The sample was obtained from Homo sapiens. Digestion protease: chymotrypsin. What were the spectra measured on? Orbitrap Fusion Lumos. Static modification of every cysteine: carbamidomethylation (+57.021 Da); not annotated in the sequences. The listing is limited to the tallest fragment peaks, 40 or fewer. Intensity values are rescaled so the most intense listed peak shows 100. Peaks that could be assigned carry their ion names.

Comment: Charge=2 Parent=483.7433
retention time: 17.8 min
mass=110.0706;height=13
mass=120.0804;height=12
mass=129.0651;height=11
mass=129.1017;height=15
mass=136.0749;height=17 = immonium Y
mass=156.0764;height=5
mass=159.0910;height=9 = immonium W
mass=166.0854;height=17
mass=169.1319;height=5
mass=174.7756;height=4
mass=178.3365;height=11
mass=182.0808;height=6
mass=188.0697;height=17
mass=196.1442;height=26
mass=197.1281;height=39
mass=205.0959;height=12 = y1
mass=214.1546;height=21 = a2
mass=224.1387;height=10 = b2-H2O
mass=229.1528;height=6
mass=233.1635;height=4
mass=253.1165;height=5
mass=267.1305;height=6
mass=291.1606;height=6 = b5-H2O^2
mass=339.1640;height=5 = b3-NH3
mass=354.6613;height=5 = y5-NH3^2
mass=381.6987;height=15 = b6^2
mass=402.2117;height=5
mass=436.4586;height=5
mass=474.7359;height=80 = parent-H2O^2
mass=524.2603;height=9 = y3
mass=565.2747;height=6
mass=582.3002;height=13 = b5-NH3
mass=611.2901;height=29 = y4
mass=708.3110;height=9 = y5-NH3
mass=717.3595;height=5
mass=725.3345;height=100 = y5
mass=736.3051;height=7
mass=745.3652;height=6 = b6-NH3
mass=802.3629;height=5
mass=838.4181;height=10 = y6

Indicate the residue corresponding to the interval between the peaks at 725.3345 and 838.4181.
The spacing of 113.0836 matches leucine or isoleucine (L/I), whose residue mass is 113.0841.

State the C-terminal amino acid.
Tryptophan (W).

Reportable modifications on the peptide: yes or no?
No reportable modification.

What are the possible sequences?
QINSRYW
Estimated confidence: 99%
Close rivals: none found

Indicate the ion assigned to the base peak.
The identity of the m/z 725.3345 peak is y5: the last 5 residues (NSRYW), charge 1+.

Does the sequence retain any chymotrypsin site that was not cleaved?
Missed sites: 1, after Y6.